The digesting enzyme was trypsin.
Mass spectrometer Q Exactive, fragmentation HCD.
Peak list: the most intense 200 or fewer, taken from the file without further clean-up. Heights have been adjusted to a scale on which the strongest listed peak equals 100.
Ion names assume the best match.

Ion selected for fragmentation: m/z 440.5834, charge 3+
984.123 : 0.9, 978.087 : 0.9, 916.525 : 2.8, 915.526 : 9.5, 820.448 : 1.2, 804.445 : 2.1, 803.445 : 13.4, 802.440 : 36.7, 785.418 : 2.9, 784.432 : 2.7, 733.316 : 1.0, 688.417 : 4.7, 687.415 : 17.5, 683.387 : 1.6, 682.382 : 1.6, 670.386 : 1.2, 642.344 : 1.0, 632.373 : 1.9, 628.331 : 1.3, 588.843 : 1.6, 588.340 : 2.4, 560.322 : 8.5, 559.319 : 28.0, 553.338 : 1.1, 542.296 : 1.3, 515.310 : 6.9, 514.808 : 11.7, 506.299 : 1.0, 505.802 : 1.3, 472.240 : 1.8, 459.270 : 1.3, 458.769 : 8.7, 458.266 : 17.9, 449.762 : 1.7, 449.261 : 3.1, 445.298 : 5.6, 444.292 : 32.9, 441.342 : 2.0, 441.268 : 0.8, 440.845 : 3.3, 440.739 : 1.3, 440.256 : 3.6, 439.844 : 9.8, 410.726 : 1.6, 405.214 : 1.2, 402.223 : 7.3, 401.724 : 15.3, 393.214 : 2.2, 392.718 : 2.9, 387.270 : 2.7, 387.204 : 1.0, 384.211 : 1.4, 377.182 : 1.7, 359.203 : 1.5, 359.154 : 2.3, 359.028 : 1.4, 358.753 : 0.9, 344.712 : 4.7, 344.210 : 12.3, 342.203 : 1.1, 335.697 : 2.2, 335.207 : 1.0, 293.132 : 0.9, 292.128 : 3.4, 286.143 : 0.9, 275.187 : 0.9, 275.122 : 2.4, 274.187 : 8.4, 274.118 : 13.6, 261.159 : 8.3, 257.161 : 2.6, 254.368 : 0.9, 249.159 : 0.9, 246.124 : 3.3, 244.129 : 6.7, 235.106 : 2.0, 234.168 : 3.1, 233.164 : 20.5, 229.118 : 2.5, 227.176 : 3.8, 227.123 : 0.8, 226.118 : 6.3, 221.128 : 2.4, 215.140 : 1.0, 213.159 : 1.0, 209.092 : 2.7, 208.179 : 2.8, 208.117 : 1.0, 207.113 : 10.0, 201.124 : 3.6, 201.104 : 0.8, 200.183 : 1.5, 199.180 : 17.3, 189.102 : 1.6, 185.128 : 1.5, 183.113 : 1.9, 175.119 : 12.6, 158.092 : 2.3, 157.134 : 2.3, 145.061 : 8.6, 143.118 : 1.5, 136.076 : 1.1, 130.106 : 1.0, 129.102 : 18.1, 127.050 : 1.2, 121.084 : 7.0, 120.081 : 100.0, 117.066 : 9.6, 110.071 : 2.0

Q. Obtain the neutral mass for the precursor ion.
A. The m/z less the proton mass (1.00728), all multiplied by 3, is 1318.728 Da.

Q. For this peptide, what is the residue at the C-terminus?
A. It is arginine (R).

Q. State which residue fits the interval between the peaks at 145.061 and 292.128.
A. The distance between the peaks is 147.067, which fits the residue mass of phenylalanine (F), 147.068.

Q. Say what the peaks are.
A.
117.07,a(2)
120.08,immonium F
121.08,immonium F M+1
127.05,b(2)-H2O
145.06,b(2)
158.09,y(1)-NH3
175.12,y(1)
199.18,internal LI-CO
200.18,internal LI-CO M+1
201.12,internal ID-CO
207.11,internal SF-CO
208.12,internal SF-CO M+1
213.16,internal IV
227.18,internal LI
229.12,internal ID
233.16,internal FL-CO
234.17,internal FL-CO M+1
235.11,internal SF
244.13,internal DK
257.16,y(2)-NH3
261.16,internal FL
274.12,b(3)-H2O
274.19,y(2)
275.12,b(3)-H2O M+1
292.13,b(3)
293.13,b(3) M+1
335.21,y(6)-H2O(2+)
335.70,y(6)-NH3(2+)
342.20,internal LID
344.21,y(6)(2+)
344.71,y(6)(2+) M+1
359.15,internal DKD
387.20,b(4)-H2O
387.27,y(3)
392.72,y(7)-H2O(2+)
393.21,y(7)-NH3(2+)
401.72,y(7)(2+)
402.22,y(7)(2+) M+1
405.21,b(4)
444.29,y(4)
445.30,y(4) M+1
449.26,y(8)-H2O(2+)
449.76,y(8)-H2O(2+) M+1
458.27,y(8)(2+)
458.77,y(8)(2+) M+1
459.27,y(8)(2+) M+2
472.24,internal IDKD
505.80,y(9)-H2O(2+)
506.30,y(9)-H2O(2+) M+1
514.81,y(9)(2+)
515.31,y(9)(2+) M+1
542.30,y(5)-NH3
559.32,y(5)
560.32,y(5) M+1
588.34,y(10)(2+)
588.84,y(10)(2+) M+1
670.39,y(6)-NH3
687.42,y(6)
688.42,y(6) M+1
784.43,y(7)-H2O
785.42,y(7)-NH3
802.44,y(7)
803.45,y(7) M+1
804.45,y(7) M+2
915.53,y(8)
916.53,y(8) M+1

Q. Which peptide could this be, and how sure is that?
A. GSFLIDKDGIVR (prob. 99%)